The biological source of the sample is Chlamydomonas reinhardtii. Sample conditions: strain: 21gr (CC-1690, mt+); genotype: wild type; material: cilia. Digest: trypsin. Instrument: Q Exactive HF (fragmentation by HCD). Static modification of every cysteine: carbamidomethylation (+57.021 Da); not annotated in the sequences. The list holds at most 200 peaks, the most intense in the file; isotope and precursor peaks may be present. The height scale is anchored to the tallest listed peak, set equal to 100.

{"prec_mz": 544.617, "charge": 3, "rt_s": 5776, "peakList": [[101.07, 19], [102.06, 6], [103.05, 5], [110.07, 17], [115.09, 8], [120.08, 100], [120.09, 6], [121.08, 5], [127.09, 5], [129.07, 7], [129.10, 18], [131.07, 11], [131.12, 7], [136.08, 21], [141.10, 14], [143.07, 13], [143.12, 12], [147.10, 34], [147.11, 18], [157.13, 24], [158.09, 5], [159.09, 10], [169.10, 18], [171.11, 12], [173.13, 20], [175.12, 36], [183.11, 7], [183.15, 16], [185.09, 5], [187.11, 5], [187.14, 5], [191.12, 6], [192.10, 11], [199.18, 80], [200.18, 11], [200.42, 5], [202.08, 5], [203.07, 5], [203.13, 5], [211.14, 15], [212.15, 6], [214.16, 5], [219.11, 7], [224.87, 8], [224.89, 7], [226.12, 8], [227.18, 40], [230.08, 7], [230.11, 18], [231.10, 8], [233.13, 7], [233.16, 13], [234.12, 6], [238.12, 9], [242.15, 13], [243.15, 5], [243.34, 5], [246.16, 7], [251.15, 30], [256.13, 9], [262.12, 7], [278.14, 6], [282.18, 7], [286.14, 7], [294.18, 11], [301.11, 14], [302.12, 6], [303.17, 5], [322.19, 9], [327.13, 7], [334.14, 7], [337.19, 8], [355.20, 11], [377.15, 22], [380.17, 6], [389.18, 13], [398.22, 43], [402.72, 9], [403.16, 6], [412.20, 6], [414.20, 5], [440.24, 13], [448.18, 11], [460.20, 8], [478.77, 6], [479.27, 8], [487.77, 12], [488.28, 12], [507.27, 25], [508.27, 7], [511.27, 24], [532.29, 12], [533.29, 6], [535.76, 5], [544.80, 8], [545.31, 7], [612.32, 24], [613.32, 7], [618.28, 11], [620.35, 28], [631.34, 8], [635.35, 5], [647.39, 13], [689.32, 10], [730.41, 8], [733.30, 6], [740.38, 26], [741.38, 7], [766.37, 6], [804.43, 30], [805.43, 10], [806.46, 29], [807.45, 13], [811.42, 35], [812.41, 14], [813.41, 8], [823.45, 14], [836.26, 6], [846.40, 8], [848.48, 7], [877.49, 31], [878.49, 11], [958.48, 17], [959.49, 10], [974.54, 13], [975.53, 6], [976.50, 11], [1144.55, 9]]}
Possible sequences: {"ILFNDAFAQTAGHAR": "99%"}
Formula: C73H110N22O21
Calculated monoisotopic mass: 1630.8216 Da
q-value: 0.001
Protein match: 1,3-beta-glucan synthase (CHLRE_13g574900v5, A0A2K3CZX6)
Residues: 3511-3525
Taxon: Chlamydomonas reinhardtii
Measured neutral mass: 1630.829 Da
Order not fixed by the main ion series: F3-N4, D5-A6, G12-H13
Peak labels: 175.12 -> y1 +R, 246.16 -> y2 +A, 440.24 -> y4 +GH, 511.27 -> y5 +A, 612.32 -> y6 +T, 740.38 -> y7 +Q, 811.42 -> y8 +A, 958.48 -> y9 +F, 1144.55 -> y11 +DA, 227.18 -> b2 +IL, 158.09 -> y1-NH3, 199.18 -> a2, 230.11 -> TAG internal, 301.11 -> NDA internal, 334.14 -> DAF internal, 377.15 -> FND internal, 448.18 -> FNDA internal, 101.07 -> Q immonium, 110.07 -> H immonium, 120.08 -> F immonium, 121.08 -> F immonium 13C, 200.18 -> a2 13C, 302.12 -> NDA internal 13C, 741.38 -> y7 13C, 959.49 -> y9 13C
Apparently also in the isolation window: LPASVLGAGFR, 2+, precursor 544.32. Ions: 211.14 -> b2, 282.18 -> b3, 322.19 -> y2, 507.27 -> y5, 620.35 -> y6, 806.46 -> y8, 877.49 -> y9, 974.54 -> y10